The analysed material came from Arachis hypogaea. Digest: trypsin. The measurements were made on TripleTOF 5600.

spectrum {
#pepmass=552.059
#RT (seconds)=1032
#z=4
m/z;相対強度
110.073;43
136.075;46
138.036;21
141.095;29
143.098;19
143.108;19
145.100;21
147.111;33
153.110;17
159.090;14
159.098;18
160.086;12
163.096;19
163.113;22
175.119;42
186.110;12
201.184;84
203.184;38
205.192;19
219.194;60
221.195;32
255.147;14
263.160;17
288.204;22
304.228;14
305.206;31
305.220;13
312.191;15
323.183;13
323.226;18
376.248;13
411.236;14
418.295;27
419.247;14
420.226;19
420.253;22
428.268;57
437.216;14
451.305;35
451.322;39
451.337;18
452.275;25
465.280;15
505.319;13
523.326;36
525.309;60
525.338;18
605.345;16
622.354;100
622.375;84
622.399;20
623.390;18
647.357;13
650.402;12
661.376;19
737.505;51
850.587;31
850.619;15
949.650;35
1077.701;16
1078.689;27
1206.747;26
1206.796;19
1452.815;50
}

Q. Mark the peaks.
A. 175.119 (y1 +R), 428.268 (y4 +PGV), 525.309 (y5 +P), 263.160 (y5++), 622.375 (y6 +P), 737.505 (b1 +(itraq8)-K(itraq8)), 850.587 (b2 +I), 949.650 (b3 +V), 1078.689 (b4 +E), 1206.747 (b5 +Q), 1452.815 (b7 +MD), 411.236 (y4-NH3), 605.345 (y6-NH3)

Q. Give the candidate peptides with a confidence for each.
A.
#1 (itraq8)-K(itraq8)IVEQMDMPPPGVR 99%